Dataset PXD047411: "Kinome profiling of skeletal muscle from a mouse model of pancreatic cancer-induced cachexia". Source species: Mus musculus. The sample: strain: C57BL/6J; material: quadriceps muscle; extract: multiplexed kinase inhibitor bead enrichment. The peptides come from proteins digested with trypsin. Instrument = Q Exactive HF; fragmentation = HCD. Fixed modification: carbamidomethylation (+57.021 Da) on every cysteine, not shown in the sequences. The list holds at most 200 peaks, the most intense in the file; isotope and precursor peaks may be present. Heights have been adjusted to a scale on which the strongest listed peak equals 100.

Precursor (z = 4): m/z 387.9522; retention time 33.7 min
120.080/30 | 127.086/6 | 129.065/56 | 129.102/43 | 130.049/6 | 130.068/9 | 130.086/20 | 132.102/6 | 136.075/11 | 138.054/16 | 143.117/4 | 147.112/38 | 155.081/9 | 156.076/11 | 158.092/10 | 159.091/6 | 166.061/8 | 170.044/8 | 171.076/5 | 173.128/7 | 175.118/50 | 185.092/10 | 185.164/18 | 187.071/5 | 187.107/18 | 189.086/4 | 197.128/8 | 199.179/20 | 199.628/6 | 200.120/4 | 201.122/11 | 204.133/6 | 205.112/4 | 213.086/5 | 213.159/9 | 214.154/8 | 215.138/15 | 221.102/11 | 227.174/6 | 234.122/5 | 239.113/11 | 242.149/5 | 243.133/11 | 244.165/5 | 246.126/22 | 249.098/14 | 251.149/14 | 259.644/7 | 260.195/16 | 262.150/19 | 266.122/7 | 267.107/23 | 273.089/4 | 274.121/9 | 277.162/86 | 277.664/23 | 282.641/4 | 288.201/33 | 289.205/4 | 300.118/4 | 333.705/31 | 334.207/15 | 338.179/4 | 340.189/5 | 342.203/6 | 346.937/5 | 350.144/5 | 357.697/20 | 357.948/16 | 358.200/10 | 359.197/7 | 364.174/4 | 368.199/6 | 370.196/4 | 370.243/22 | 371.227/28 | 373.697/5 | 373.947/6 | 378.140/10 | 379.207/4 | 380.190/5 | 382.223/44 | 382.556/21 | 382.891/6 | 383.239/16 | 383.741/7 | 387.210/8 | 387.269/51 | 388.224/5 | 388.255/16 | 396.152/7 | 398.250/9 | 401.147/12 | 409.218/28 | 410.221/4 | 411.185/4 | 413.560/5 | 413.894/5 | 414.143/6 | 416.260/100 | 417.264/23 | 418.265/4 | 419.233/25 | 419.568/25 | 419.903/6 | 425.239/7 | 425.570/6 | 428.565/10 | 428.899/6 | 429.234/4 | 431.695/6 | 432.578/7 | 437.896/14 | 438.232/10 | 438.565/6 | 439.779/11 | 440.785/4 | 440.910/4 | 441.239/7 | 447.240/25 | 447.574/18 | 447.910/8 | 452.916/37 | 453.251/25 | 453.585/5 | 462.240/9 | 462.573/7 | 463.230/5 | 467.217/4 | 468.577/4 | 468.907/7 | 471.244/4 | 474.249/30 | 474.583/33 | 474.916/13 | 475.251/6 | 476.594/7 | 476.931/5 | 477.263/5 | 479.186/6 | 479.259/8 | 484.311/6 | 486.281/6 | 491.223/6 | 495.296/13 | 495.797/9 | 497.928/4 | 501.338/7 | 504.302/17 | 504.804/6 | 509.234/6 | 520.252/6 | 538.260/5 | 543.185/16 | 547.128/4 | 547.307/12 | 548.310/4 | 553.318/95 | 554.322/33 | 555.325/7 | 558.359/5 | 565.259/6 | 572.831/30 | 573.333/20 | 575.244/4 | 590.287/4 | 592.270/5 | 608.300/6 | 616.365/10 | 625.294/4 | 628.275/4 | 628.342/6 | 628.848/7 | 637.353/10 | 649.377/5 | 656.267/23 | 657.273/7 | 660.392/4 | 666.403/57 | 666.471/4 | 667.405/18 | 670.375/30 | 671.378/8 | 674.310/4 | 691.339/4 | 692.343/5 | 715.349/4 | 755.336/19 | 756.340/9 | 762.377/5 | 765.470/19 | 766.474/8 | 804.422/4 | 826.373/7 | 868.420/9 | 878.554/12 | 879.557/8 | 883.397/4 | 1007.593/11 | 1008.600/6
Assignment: GAM(+15.99)EHELVLHQLR (firm, 99%)
Modified residues: oxidation on M3; Elemental formula: C66H109N21O20S; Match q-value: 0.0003; Observed mass: 1547.780 Da; Cleavage: one end was not made by the enzyme; Residues whose order the peaks leave open: none
Peak identities: [(129.065, "b2"), (130.068, "b2 M+1"), (158.092, "y1-NH3"), (175.118, "y1"), (185.164, "LV-CO internal"), (200.120, "y3-NH3++"), (213.159, "LV internal"), (214.154, "QL-CO internal"), (215.138, "EL-CO internal"), (239.113, "EH-CO internal"), (242.149, "QL internal"), (243.133, "EL internal"), (249.098, "EH-H2O internal"), (251.149, "LH internal"), (266.122, "HQ internal"), (267.107, "EH internal"), (277.162, "y4++"), (277.664, "y4++ M+1"), (288.201, "y2"), (289.205, "y2 M+1"), (333.705, "y5++"), (334.207, "y5++ M+1"), (342.203, "ELV internal"), (373.697, "y12++++"), (373.947, "y12++++ M+1"), (378.140, "EHE-H2O internal"), (379.207, "LHQ internal"), (380.190, "HEL internal"), (382.223, "y9+++"), (382.556, "y9+++ M+1"), (382.891, "y9+++ M+2"), (383.239, "y6++"), (383.741, "y6++ M+1"), (396.152, "EHE internal"), (398.250, "y3-H2O"), (414.143, "M(+15.99)EH internal"), (416.260, "y3"), (417.264, "y3 M+1"), (418.265, "y3 M+2"), (425.239, "y10+++"), (425.570, "y10+++ M+1"), (439.779, "y7++"), (474.249, "y11+++"), (474.583, "y11+++ M+1"), (474.916, "y11+++ M+2"), (475.251, "y11+++ M+3"), (479.259, "HELV internal"), (495.296, "y8-H2O++"), (495.797, "y8-H2O++ M+1"), (497.928, "y12+++"), (504.302, "y8++"), (504.804, "y8++ M+1"), (509.234, "EHEL internal"), (543.185, "M(+15.99)EHE internal"), (553.318, "y4"), (554.322, "y4 M+1"), (555.325, "y4 M+2"), (572.831, "y9++"), (573.333, "y9++ M+1"), (628.342, "y10-H2O++"), (628.848, "y10-H2O++ M+1"), (637.353, "y10++"), (649.377, "y5-NH3"), (666.403, "y5"), (667.405, "y5 M+1"), (765.470, "y6"), (766.474, "y6 M+1"), (878.554, "y7"), (879.557, "y7 M+1"), (883.397, "b8"), (1007.593, "y8"), (1008.600, "y8 M+1")]